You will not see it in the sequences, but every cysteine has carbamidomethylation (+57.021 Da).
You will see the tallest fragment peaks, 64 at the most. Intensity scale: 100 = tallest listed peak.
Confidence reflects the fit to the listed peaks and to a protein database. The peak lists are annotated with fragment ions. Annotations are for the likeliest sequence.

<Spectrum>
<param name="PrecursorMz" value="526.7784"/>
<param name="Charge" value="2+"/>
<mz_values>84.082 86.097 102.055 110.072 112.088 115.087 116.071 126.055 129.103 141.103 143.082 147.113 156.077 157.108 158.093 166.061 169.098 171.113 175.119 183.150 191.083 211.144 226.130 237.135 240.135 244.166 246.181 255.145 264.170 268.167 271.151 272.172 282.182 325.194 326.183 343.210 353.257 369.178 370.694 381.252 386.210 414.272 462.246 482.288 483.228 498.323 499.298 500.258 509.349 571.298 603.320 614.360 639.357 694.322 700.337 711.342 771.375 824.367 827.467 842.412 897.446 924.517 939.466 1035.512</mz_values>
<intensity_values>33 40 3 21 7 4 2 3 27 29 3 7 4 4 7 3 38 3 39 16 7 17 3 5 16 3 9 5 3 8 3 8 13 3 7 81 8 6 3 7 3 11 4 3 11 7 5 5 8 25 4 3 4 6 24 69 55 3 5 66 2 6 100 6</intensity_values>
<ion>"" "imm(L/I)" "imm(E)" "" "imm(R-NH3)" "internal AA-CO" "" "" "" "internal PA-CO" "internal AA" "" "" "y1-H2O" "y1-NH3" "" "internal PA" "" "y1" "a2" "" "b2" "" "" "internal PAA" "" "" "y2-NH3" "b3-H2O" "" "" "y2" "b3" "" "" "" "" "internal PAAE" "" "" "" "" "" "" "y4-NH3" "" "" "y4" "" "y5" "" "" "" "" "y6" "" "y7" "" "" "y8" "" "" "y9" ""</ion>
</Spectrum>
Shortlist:
1. IPAAEANNPR, 99%
Formula: C44H73N15O15; Calculated monoisotopic mass: 1051.5411 Da; Mass error: +1.1 ppm; Explained intensity: 58%; Source protein: Transposase IS701-like DDE domain-containing protein (SRIMR7_23795, A0ABY3Z9Q9); Protein positions: 288-297; Taxon: Streptomyces rimosus; Measured neutral mass: 1051.542 Da; Residues the ladder does not order: none

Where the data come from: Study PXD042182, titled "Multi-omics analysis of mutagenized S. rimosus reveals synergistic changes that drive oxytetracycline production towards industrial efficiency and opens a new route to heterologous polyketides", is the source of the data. The analysed material came from Streptomyces rimosus subsp. rimosus. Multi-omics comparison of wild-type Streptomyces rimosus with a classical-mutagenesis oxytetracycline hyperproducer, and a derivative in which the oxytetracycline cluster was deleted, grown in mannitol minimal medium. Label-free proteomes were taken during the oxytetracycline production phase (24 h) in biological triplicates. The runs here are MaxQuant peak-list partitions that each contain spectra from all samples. Peptides were produced with trypsin as the protease. Spectra from Q Exactive HF. Fragment m/z values are singly charged equivalents where a charge could be assigned, and as recorded otherwise.